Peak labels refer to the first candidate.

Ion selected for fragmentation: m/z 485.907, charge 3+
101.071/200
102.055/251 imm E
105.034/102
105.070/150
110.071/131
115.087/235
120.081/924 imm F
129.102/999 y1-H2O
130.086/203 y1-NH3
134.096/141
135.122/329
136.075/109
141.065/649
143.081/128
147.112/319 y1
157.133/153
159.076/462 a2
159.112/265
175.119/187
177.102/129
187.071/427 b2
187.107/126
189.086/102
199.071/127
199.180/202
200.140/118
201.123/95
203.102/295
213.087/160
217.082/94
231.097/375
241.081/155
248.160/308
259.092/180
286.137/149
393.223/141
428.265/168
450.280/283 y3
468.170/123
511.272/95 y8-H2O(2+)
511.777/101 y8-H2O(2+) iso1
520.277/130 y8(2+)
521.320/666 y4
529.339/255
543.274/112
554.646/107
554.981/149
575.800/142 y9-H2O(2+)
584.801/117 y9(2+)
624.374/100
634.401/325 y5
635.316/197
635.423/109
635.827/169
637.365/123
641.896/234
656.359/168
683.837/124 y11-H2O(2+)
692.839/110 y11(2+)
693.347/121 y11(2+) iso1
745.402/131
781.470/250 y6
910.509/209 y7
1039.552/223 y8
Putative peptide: ADTEEEFLAFRK
Probability: 99%
Modified residues: none
Formula: C65H98N16O22
Order not shown by the fragments: F10-R11

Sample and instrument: This one is from Homo sapiens. Proteins were subjected to digestion with trypsin. For these spectra the fragmentation method was HCD.